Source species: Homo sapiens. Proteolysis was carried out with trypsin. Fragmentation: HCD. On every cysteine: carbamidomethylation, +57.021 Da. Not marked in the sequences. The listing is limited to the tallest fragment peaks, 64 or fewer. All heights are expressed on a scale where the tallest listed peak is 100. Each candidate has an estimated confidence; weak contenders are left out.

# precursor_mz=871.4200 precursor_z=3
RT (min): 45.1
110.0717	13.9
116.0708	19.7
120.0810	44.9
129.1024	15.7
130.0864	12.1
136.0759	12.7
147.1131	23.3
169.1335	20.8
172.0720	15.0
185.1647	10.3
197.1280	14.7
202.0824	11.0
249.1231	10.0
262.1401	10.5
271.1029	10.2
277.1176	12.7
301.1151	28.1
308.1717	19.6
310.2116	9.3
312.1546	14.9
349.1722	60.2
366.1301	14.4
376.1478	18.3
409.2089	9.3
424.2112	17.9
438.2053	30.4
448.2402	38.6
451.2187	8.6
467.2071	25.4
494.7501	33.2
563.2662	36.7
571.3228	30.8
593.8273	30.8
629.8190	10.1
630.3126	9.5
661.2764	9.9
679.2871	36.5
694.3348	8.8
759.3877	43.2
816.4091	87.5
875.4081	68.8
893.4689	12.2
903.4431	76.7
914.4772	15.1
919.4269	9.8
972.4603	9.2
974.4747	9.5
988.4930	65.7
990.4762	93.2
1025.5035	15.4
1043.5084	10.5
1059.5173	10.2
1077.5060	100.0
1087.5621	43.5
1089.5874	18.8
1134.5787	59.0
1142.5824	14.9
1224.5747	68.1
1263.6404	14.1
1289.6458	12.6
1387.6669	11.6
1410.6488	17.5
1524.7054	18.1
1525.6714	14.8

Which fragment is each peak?
147.1131 is y1+, 262.1401 is y2+, 349.1722 is y3+, 448.2402 is y4+, 563.2662 is y5+, 759.3877 is y7+, 816.4091 is y8+, 903.4431 is y9+, 990.4762 is y10+, 1077.5060 is y11+, 1224.5747 is y12+, 1410.6488 is y14+, 308.1717 is b3+, 630.3126 is b12++, 129.1024 is y1-H2O+, 130.0864 is y1-NH3+, 972.4603 is y10-H2O+, 169.1335 is internal PV-CO, 172.0720 is internal NG, 197.1280 is internal PV, 249.1231 is internal EF-CO, 277.1176 is internal EF, 301.1151 is internal NGE, 310.2116 is internal PVL, 312.1546 is internal DPV, 409.2089 is internal PDPV, 110.0717 is imm H, 120.0810 is imm F

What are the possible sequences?
LGHCPDPVLVNGEFSSSGPVN[Deamidated]VSDK
Estimated confidence: 99%

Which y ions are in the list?
y1, y2, y3, y4, y5, y7, y8, y9, y10, y11, y12 and y14.

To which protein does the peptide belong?
C4b-binding protein beta chain (C4BPB, P20851), residues 78 to 102.

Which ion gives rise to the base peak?
What appears at m/z 1077.5060 is y11+, namely the last 11 residues (SSSGPVNVSDK), charge 1+.

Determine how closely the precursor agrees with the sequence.
Theoretical m/z = 871.4148, thus error = +6.0 ppm.